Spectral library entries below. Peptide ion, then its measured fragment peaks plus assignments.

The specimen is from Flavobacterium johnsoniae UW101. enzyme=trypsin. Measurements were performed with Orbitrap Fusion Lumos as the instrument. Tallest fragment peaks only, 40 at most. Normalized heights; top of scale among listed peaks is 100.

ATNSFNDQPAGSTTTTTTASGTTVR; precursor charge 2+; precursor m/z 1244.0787
175.118 : 5 <y1>
178.206 : 5
258.598 : 4
283.955 : 4
356.156 : 8 <b4-H2O>
371.709 : 4
374.168 : 5 <b4>
375.235 : 5 <y3>
448.573 : 4
503.223 : 9 <b5-H2O>
533.304 : 7 <y5>
536.777 : 4
592.233 : 4
620.335 : 13 <y6>
667.373 : 4
691.372 : 13 <y7>
714.276 : 5
732.295 : 6 <b7-H2O>
750.306 : 5 <b7>
792.420 : 11 <y8>
805.905 : 4
843.324 : 6
861.341 : 5 <b8-NH3>
893.466 : 14 <y9>
994.513 : 20 <y10>
1010.653 : 5
1030.028 : 4
1095.561 : 12 <y11>
1196.603 : 15 <y12>
1280.511 : 4
1297.659 : 19 <y13>
1384.689 : 13 <y14>
1441.706 : 28 <y15>
1512.737 : 8 <y16>
1566.770 : 5
1591.788 : 8 <y17-H2O>
1609.797 : 100 <y17>
1720.837 : 9 <y18-NH3>
1737.859 : 8 <y18>
1852.876 : 6 <y19>
Chance of being right: 99%

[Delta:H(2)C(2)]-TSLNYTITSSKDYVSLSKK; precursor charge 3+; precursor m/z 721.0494
171.076 : 23
173.128 : 26 <int SL-CO>
187.108 : 53 <a2>
187.144 : 14
197.092 : 36 <b2-H2O>
199.144 : 12
201.124 : 16 <int SL>
215.103 : 71 <b2>
216.134 : 31 <int SK>
266.150 : 11
275.208 : 11 <y2>
278.114 : 21 <int NY>
310.176 : 22 <b3-H2O>
315.167 : 11 <int SLN>
361.151 : 18
362.240 : 21 <y3>
442.229 : 16 <b4>
474.234 : 11
562.357 : 29 <y5>
661.424 : 14 <y6>
671.865 : 29 <y12^2+>
728.408 : 19 <y13^2+>
778.931 : 49 <y14^2+>
824.488 : 23 <y7>
851.458 : 11 <y15-H2O^2+>
860.463 : 63 <y15^2+>
878.425 : 11
908.973 : 20 <y16-NH3^2+>
917.484 : 100 <y16^2+>
922.970 : 18
939.515 : 33 <y8>
974.026 : 55 <y17^2+>
1017.541 : 18 <y18^2+>
1057.495 : 12
1067.611 : 14 <y9>
1154.642 : 21 <y10>
1241.673 : 40 <y11>
1342.722 : 74 <y12>
1455.799 : 20 <y13>
1556.852 : 14 <y14>
Chance of being right: 85%